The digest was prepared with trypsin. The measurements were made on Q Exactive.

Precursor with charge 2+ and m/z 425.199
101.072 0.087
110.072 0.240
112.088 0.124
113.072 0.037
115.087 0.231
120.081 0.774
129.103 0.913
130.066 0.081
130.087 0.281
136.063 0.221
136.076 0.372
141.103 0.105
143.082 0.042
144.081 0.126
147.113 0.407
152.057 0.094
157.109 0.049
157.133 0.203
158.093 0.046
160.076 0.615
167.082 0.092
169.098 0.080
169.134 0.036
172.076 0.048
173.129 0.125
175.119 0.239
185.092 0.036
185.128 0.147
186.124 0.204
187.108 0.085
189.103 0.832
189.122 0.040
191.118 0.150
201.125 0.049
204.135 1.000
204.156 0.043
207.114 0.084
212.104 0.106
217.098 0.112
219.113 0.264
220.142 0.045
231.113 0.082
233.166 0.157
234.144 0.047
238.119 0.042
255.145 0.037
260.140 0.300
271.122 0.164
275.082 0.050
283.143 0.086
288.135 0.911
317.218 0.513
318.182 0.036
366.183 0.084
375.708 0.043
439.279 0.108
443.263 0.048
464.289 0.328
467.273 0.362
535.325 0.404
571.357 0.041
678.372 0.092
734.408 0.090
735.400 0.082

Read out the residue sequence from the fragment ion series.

The precursor has m/z 425.199 and charge 2+, which gives a neutral mass of 848.383 Da.

For the y series, read from the C-terminus and start from water plus a proton (19.018):
y1 147.113: +128.095 = K
y2 204.135: +57.022 = G
y3 317.218: +113.083 = L/I
y4 464.289: +147.071 = F
y5 535.325: +71.036 = A
Gap from the last y ion to MH+: 314.07 = an unread stretch

The steps fix (314.07 Da)AFLGK, where a mass stands for residues that they leave open. L = Leu or Ile.

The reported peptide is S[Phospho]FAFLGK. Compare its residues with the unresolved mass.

S[Phospho]F accounts for the 314.07 gap (calc. 314.067).
Its calculated mass is 848.383 Da, and the precursor gives 848.383.

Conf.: almost certain
Ion assignments: y2 = 204.14, y1-H2O = 129.10, b3-H3PO4 = 288.14, imm F = 120.08, y3 = 317.22, y1 = 147.11, y5 = 535.33, y4 = 464.29, y1-NH3 = 130.09, y2-H2O = 186.12, b2-H3PO4 = 217.10, y2-NH3 = 187.11, int. FAF = 366.18, int. FLG = 318.18